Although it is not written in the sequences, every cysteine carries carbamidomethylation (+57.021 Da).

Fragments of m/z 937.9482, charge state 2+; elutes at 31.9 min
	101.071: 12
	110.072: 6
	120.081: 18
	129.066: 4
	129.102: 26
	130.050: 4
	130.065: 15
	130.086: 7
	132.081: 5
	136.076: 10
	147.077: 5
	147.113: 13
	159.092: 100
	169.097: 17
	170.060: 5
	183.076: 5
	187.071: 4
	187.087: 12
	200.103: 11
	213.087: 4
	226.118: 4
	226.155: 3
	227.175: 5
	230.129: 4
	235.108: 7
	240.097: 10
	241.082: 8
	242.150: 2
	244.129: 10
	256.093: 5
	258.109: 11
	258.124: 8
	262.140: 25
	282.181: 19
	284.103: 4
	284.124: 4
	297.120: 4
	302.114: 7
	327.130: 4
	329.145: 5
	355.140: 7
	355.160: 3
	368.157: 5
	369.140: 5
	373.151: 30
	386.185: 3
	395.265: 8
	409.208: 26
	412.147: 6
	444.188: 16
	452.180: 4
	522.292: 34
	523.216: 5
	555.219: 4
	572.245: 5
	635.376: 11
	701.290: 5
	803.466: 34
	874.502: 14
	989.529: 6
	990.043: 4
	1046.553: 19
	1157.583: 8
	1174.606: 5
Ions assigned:
m/z 147.11: y(1)
m/z 262.14: y(2)
m/z 409.21: y(3)
m/z 522.29: y(4)
m/z 635.38: y(5)
m/z 803.47: y(7)
m/z 874.50: y(8)
m/z 989.53: y(9)
m/z 1046.55: y(10)
m/z 1174.61: y(11)
m/z 187.07: b(2)
m/z 373.15: b(3)
m/z 444.19: b(4)
m/z 572.25: b(5)
m/z 701.29: b(6)
m/z 129.10: y(1)-H2O
m/z 130.09: y(1)-NH3
m/z 244.13: y(2)-H2O
m/z 1157.58: y(11)-NH3
m/z 355.14: b(3)-H2O
m/z 555.22: b(5)-NH3
m/z 169.10: AP internal
m/z 200.10: AQ internal
m/z 227.18: IL internal
m/z 230.13: WA-CO internal
m/z 240.10: QE-H2O internal
m/z 258.11: QE internal
m/z 258.12: WA internal
m/z 282.18: PAI internal
m/z 284.12: DAP internal
m/z 302.11: DW internal
m/z 329.15: AQE internal
m/z 355.16: DAPA internal
m/z 386.19: WAQ internal
m/z 395.27: PAIL internal
m/z 101.07: immonium Q
m/z 120.08: immonium F
m/z 159.09: immonium W
Peptide call: ADWAQEQGDAPAILFDK (confidence 0.99)
Modified residues: none; Molecular formula: C84H123N21O28; Theoretical neutral mass: 1873.8846 Da; Cleavages seen: 14 of 16; Species: Homo sapiens; Precursor neutral mass: 1873.882 Da; Stretches of unproven order: A1-D2, P11-A12

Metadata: The origin of the sample is Homo sapiens. Sample conditions: strain: EBV-transformed B-lymphoblastoid cell line; material: cells; medium: RPMI with 10% fetal calf serum; extract: HLA-DQ bound peptides, anti-DQ affinity purification and acid elution; method: nano-LC C18, Q Exactive data-dependent acquisition, positive mode. Precursors were fragmented using HCD.